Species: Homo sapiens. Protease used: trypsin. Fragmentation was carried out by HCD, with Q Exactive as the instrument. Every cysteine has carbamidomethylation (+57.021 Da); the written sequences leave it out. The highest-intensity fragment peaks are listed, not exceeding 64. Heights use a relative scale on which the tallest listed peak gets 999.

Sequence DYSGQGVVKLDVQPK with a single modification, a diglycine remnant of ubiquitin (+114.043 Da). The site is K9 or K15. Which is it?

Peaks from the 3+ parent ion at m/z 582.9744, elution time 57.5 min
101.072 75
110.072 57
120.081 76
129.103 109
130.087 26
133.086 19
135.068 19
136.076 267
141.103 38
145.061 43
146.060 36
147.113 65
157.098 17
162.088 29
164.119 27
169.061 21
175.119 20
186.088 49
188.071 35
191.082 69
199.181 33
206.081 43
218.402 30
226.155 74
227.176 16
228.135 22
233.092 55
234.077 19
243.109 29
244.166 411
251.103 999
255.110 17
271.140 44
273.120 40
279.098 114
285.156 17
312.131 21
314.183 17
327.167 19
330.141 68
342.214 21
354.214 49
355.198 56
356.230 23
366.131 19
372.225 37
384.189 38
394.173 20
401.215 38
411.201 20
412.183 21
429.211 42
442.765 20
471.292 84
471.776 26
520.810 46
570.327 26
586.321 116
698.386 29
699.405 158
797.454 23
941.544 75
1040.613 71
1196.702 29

A fit to y2+ at 244.166, y5+ at 586.321 and y6+ at 699.405 is obtained with K9 and not with K15. The site turns out to be K9: DYSGQGVVK[GG]LDVQPK.

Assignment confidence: 99%
Fragment matches:
y1+	147.113
y2+	244.166
y3+	372.225
y4+	471.292
y5+	586.321
y6+	699.405
y7+	941.544
y8+	1040.613
y8++	520.810
y10+	1196.702
b2+	279.098
b3+	366.131
y1-H2O+	129.103
y1-NH3+	130.087
y2-H2O+	226.155
y3-H2O+	354.214
y3-NH3+	355.198
a2+	251.103
internal SG	145.061
internal GV	157.098
internal GQ	186.088
internal VQ	228.135
internal GQG	243.109
internal SGQ-H2O	255.110
internal SGQ	273.120
internal QGV	285.156
internal SGQG	330.141
internal VK[GG]	342.214
internal K[GG]L	356.230
internal VK[GG]LD	570.327
Imm-Q	101.072
Imm-Y	136.076